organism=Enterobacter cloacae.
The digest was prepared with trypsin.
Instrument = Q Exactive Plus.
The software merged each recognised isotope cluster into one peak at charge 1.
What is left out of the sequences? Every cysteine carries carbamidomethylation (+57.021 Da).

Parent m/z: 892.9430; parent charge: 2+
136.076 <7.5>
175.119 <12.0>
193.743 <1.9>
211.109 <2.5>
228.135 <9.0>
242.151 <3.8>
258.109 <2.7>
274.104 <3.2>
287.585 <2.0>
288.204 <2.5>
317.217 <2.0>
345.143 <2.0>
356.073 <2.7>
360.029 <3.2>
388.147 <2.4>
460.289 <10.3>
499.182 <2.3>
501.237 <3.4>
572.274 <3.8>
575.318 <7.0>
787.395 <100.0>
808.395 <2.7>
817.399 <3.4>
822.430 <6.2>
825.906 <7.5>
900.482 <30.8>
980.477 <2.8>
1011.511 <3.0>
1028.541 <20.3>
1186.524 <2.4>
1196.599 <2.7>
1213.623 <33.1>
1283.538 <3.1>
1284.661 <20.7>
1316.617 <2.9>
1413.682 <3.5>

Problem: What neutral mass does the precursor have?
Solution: Applying (m/z − 1.00728) × 2 yields 1783.871 Da.

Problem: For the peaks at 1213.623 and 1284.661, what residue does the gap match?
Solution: The two peaks differ by 71.038; this matches alanine (A), residue mass 71.037.

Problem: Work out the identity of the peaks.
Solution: y_1 +R = 175.119; y_2 +L = 288.204; y_4 +AT = 460.289; y_5 +D = 575.318; y_7 +PD = 787.395; y_8 +L = 900.482; y_9 +Q = 1028.541; y_11 +GQ = 1213.623; y_12 +A = 1284.661; b_2 +LN = 228.135; b_5 +SGE = 501.237; b_6 +A = 572.274; y_9-NH3 = 1011.511; y_11-NH3 = 1196.599; b_2-NH3 = 211.109; b_10-H2O = 980.477; QL internal = 242.151; GEA internal = 258.109; SGE internal = 274.104; SGEA internal = 345.143; NSGE internal = 388.147

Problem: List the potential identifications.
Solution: LNSGEAGQQLPDDATLR
Conf.: confident, 99%

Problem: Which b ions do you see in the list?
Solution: b2, b5 and b6.

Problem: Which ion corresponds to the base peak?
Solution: The peak at m/z 787.395 is y_7: the last 7 residues (PDDATLR), charge 1+.